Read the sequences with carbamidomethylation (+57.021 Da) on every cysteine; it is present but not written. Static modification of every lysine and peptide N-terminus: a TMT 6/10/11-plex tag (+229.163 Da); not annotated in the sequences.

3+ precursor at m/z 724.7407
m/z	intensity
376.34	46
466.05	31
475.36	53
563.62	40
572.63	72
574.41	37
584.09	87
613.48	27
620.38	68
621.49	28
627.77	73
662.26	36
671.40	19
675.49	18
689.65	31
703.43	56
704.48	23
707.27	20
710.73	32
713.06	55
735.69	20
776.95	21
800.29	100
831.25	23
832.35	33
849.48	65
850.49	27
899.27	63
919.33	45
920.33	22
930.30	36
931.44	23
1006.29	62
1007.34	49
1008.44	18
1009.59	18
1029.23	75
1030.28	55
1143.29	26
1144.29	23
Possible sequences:
* SGFVPNVVHSSEEVVK | very high, 99%
Modified residues: only the fixed ones; Calculated mass: 2171.1992 Da; Matched intensity: 67%; Cleavages seen: 11 of 15; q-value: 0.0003; Organism: Homo sapiens
Ion assignments: b13++ = 800.29; b9++ = 584.09; b10++ = 627.77; y8++ = 572.63; b4 = 620.38; b14++ = 849.48; b15++ = 899.27; y7 = 1006.29; y4 = 703.43; y2 = 475.36; y7 13C = 1007.34; y1 = 376.34; y6 = 919.33; y3 = 574.41; b7 = 930.30; y5 = 832.35; b4 13C = 621.49; y4 13C = 704.48; b7 13C = 931.44; b6 = 831.25; y6 13C = 920.33; y12++ = 776.95; b12++ = 735.69

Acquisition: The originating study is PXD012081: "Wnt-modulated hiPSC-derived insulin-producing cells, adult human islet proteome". Derived from Homo sapiens. Proteolytic enzyme: trypsin. The measurements used Orbitrap Fusion as the mass spectrometer and CID for fragmentation. The fragment scans are low resolution (about ±0.5 m/z).